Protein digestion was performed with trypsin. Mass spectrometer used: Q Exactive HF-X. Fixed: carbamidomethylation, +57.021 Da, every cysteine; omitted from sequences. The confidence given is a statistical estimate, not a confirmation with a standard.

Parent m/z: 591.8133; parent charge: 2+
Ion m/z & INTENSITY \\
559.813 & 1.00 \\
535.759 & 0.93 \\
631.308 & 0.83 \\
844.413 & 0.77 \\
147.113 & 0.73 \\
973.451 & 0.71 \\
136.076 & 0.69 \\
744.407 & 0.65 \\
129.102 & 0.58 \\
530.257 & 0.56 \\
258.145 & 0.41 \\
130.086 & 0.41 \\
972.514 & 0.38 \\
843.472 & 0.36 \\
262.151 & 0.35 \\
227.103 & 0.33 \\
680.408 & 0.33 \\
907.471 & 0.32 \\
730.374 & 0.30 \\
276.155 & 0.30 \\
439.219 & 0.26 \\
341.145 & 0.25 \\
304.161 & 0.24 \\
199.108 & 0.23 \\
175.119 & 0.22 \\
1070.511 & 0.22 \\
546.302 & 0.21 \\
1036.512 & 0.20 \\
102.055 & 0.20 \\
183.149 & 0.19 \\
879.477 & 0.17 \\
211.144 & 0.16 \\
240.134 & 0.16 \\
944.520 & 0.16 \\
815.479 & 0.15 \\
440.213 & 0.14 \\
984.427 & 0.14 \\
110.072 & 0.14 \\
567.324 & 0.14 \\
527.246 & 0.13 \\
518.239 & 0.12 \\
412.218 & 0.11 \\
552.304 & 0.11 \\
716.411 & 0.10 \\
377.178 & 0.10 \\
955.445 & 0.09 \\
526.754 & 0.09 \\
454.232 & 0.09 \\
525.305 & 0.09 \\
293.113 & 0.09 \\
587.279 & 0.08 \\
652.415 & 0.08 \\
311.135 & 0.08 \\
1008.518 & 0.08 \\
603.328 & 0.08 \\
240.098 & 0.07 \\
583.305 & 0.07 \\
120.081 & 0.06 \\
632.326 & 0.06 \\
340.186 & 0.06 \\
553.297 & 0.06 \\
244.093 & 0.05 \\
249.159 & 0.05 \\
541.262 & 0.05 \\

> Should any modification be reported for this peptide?
Yes, modified as follows: oxidation on M1.

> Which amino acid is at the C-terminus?
Lysine, K.

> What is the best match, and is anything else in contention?
M[+15.9949]RDVILYEK
Match confidence: near certain, 99%

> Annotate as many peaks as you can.
ion	m/z
imm. E	102.06
y1-H2O	129.10
y1-NH3	130.09
imm. Y	136.08
y1	147.11
y2-H2O	258.15
y2	276.16
y3	439.22
b4	518.24
y4	552.30
parent-CH4SO++	559.81
b5-CH4SO	567.32
parent-NH3++	583.31
b6-CH4SO	680.41
a6	716.41
b6	744.41
b7-CH4SO	843.47
y7	879.48
b7	907.47
b8-CH4SO	972.51
a8	1008.52
b8	1036.51

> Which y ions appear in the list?
y1, y2, y3, y4 and y7.

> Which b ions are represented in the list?
b4, b6, b7 and b8.

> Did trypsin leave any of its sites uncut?
Missed cleavages: 1; C-terminal to R2.